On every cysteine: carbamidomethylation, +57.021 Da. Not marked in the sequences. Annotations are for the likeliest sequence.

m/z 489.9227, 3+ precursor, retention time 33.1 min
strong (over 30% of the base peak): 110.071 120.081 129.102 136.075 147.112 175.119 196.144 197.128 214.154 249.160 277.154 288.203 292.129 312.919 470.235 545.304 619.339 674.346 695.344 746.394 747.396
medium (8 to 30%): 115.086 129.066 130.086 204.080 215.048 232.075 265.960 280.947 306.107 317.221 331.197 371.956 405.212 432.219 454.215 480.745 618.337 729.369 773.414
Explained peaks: y1 +R (175.119) | y3 +QE (432.219) | y4 +I (545.304) | y5 +E (674.346) | y6 +V (773.414) | b4 (470.235) | b6 +PQ (695.344)
Candidate peptides:
  TRPDPQVEIQER (0.99)
Monoisotopic mass: 1466.7478 Da
Precursor mass error: -1.0 ppm
Backbone bonds with an ion: 6 of 11
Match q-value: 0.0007

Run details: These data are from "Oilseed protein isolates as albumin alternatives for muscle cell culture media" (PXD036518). Recorded for this sample: organism: Brassica napus; material: rapeseed protein isolate; extract: alkaline extraction, acid precipitation, soluble at pH 7.2, ultrafiltration 3 kDa. Enzyme used for proteolysis: trypsin. Instrument used: Orbitrap Exploris 480. Fragmentation used: HCD.